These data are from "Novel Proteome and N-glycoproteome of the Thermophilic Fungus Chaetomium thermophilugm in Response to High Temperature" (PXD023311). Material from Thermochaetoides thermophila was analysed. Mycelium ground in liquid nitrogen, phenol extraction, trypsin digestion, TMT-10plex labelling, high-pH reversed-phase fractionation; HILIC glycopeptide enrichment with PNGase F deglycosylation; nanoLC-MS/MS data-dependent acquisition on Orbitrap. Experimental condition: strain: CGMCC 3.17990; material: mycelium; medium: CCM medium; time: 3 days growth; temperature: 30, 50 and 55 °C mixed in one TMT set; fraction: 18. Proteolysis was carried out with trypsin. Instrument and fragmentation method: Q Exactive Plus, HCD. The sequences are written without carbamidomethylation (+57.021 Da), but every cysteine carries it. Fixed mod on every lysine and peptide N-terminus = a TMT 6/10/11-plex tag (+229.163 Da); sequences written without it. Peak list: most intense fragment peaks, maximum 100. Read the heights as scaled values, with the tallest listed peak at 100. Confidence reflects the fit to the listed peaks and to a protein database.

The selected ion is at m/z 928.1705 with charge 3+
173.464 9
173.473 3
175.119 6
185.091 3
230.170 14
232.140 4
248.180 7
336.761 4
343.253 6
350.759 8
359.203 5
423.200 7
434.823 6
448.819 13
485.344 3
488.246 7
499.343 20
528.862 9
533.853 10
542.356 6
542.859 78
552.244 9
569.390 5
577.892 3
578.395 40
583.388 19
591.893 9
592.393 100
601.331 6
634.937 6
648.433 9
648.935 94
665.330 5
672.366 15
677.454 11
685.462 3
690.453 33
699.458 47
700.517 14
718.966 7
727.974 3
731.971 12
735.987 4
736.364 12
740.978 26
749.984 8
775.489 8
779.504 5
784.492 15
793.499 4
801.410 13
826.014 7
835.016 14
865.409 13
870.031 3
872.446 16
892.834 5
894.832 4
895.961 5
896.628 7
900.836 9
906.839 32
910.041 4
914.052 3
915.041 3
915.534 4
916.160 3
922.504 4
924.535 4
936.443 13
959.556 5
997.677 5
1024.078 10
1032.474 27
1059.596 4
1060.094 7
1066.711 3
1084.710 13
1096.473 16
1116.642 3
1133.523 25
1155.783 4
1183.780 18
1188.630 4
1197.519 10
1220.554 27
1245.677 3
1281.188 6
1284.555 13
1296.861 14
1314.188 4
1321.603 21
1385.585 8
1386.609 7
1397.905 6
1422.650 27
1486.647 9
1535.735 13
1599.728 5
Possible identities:
1) LKPVTSVLTTSTCAEAIETM[Oxidation]R, firm, 99%
Chemical formula: C113[13C]8H210N28[15N]2O39S2; Error: -4.5 ppm; Intensity explained: 78%; Bond coverage: 18 of 20; Taxon: Chaetomium thermophilum; Precursor neutral mass: 2781.490 Da
Identified fragments: b7++ 592.393, b8++ 648.935, b6++ 542.859, b9++ 699.458, b9-H2O++ 690.453, precursor-CH4SO+++ 906.839, y11-CH4SO 1220.554, y13-CH4SO 1422.650, y9-CH4SO 1032.474, b10-H2O++ 740.978, y10-CH4SO 1133.523, y12-CH4SO 1321.603, b5++ 499.343, b7-H2O++ 583.388, b7 1183.780, y8-CH4SO 872.446, y9 1096.473, b11-H2O++ 784.492, y6-CH4SO 672.366, b8 1296.861, b2 700.517, cleaved tag 230.170, b12-H2O++ 835.016, b6 1084.710, y8 936.443, y7 865.409, b4++ 448.819, y14-CH4SO 1535.735, y11 1284.555, y7-CH4SO 801.410, y6 736.364, b6-H2O++ 533.853, b15++ 1024.078, y10 1197.519, y13 1486.647, y4 552.244, b2++ 350.759, b10++ 749.984, y3 423.200, y4-CH4SO 488.246, b16++ 13C 1060.094, b4 896.628, b1 343.253, y1 175.119, y5-CH4SO 601.331, b9 1397.905, y5 665.330, b5 997.677, y3-CH4SO 359.203, b14++ 959.556, y14 1599.728, b16++ 1059.596, precursor-NH3+++ 922.504, b11++ 793.499, a7 1155.783